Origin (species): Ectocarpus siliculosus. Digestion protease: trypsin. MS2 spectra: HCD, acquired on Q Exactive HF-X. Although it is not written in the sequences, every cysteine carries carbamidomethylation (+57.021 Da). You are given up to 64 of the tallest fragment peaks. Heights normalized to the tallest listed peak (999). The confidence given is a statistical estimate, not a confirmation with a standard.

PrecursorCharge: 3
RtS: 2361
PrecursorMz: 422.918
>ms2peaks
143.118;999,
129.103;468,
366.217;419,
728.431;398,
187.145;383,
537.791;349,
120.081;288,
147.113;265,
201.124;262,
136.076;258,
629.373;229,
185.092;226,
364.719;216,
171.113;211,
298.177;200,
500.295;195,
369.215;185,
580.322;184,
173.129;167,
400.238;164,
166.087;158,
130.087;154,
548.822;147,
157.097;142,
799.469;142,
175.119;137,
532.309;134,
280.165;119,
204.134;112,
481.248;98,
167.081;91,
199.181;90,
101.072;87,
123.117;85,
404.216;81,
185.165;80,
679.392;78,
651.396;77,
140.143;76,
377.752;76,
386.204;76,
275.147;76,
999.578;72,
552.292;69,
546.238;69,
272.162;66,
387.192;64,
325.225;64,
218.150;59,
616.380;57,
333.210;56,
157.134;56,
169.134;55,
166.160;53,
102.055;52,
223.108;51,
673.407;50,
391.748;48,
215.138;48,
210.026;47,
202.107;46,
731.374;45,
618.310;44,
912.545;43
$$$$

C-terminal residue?
K, that is, lysine.

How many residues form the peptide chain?
12 residues long.

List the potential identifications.
GLPSLAPVKQEK [0.99]

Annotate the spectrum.
mz,ion
147.11,y1+
404.22,y3+
532.31,y4+
728.43,y6+
364.72,y6++
799.47,y7+
400.24,y7++
912.55,y8+
999.58,y9+
500.30,y9++
548.82,y10++
366.22,y10+++
171.11,b2+
129.10,y1-H2O+
130.09,y1-NH3+
386.20,y3-H2O+
387.19,y3-NH3+
143.12,a2+
272.16,SLA internal
280.17,LPS-H2O internal
298.18,LPS internal
325.23,PVK internal
369.22,PSLA internal
101.07,immonium Q
102.06,immonium E